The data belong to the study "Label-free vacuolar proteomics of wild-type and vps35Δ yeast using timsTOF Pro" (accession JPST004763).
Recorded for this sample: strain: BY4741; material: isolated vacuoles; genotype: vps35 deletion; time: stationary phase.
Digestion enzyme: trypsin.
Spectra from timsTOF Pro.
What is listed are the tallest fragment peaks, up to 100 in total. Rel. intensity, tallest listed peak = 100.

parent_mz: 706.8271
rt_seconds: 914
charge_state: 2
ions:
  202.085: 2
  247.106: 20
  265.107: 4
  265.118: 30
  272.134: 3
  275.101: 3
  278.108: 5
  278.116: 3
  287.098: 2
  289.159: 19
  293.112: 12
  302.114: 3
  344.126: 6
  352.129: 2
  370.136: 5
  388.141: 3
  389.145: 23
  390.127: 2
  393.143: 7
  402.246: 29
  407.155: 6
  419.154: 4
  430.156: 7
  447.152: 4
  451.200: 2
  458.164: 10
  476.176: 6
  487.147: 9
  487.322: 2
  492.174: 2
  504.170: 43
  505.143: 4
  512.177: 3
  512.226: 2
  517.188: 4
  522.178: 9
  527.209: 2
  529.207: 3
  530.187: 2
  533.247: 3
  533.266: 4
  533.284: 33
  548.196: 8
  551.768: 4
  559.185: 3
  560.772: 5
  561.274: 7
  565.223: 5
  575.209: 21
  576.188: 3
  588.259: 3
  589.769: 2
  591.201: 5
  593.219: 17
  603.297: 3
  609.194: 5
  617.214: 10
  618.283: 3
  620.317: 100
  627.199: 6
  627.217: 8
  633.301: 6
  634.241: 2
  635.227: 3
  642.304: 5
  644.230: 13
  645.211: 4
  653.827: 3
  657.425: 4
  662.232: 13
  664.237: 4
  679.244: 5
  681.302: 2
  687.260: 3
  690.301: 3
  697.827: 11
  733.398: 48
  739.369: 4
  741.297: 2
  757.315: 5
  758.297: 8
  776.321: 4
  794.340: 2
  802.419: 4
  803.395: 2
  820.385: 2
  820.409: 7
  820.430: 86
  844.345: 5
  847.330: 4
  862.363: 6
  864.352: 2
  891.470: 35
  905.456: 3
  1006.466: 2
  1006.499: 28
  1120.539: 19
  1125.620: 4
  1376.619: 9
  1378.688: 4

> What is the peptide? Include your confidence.
EYNDASLSMLNR 99%

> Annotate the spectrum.
265.12	a2
272.13	y2-NH3
275.10	b2-H2O
289.16	y2
293.11	b2
389.15	b3-H2O
390.13	b3-NH3
402.25	y3
407.16	b3
504.17	b4-H2O
522.18	b4
533.28	y4
551.77	y10-H2O^2
560.77	y10^2
561.27	y10^2 isotope
565.22	a5
575.21	b5-H2O
576.19	b5-NH3
593.22	b5
620.32	y5
633.30	y11-H2O^2
642.30	y11^2
733.40	y6
802.42	y7-H2O
820.43	y7
862.36	b8-H2O
891.47	y8
1006.50	y9
1120.54	y10